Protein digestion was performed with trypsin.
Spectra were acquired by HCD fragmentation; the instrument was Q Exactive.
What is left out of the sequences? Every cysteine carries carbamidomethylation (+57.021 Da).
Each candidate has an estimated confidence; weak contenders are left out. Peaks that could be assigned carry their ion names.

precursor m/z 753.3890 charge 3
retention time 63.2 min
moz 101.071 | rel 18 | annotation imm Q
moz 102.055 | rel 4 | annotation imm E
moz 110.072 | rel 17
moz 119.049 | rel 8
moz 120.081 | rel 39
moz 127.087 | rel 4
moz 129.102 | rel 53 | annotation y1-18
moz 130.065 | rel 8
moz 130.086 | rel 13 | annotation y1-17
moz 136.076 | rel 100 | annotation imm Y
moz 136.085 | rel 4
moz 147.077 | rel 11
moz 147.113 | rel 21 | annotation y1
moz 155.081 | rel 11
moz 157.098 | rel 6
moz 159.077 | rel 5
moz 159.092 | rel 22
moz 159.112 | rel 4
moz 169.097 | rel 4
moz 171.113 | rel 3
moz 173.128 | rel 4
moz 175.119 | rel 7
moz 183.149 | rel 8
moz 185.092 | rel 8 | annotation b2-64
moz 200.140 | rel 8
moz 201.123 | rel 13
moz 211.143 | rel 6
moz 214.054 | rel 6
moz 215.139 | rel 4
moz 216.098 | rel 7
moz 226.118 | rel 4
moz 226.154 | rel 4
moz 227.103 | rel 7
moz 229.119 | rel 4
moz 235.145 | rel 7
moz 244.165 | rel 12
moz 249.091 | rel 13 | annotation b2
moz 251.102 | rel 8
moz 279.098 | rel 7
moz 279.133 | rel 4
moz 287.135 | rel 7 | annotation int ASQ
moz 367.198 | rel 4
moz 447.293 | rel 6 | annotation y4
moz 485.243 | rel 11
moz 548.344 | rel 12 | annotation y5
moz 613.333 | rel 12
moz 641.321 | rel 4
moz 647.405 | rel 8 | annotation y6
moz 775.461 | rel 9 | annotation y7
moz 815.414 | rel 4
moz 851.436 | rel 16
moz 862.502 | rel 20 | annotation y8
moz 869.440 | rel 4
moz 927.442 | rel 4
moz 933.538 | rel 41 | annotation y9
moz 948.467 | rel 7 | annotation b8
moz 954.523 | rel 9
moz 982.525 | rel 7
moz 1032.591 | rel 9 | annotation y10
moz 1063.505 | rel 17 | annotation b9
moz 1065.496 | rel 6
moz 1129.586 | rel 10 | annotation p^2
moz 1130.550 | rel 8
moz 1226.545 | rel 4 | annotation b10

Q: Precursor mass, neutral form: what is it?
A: Multiplying (m/z − 1.00728) by 3 gives a neutral mass of 2257.145 Da.

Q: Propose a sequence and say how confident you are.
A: TM[Oxidation]TEKEIVDYVASQVTTAKK - 99%

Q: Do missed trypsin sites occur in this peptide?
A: The chain stayed uncut after K5 and K19, which makes 2.

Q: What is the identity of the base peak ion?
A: You are looking at imm Y at m/z 136.076, which corresponds to the immonium ion of tyrosine.

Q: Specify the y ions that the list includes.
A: y1, y4, y5, y6, y7, y8, y9 and y10.